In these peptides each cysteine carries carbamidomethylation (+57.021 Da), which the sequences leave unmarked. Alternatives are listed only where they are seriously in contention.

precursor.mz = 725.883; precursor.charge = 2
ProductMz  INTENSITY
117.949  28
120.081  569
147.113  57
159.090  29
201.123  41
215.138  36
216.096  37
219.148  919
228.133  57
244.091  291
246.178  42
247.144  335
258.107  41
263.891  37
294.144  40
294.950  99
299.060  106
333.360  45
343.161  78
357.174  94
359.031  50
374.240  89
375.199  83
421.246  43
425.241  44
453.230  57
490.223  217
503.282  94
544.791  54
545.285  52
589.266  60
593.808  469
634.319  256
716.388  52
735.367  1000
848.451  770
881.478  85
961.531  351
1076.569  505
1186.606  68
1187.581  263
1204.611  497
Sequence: FVQDLLTMEQVK
Certainty: high
Close rivals: none close
Modified residues: none
Molecular formula: C65H107N15O20S
Monoisotopic mass: 1449.7538 Da
Backbone bonds with an ion: 10 of 11
Taxon: Homo sapiens
Observed mass: 1449.751 Da
Order not shown by the fragments: F1-V2
Peak identities: 147.113 (y(1)); 246.178 (y(2)); 374.240 (y(3)); 503.282 (y(4)); 634.319 (y(5)); 735.367 (y(6)); 848.451 (y(7)); 961.531 (y(8)); 1076.569 (y(9)); 1204.611 (y(10)); 247.144 (b(2)); 375.199 (b(3)); 490.223 (b(4)); 716.388 (b(6)); 1186.606 (y(10)-H2O); 593.808 (y(10)-H2O^2+); 1187.581 (b(10)-H2O); 219.148 (a(2)); 215.138 (internal LT); 216.096 (internal QD-CO); 228.133 (internal VQ); 244.091 (internal QD); 258.107 (internal EQ); 343.161 (internal VQD); 357.174 (internal QDL); 120.081 (immonium F)

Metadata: Taxonomy: Homo sapiens. Ions fragmented via HCD.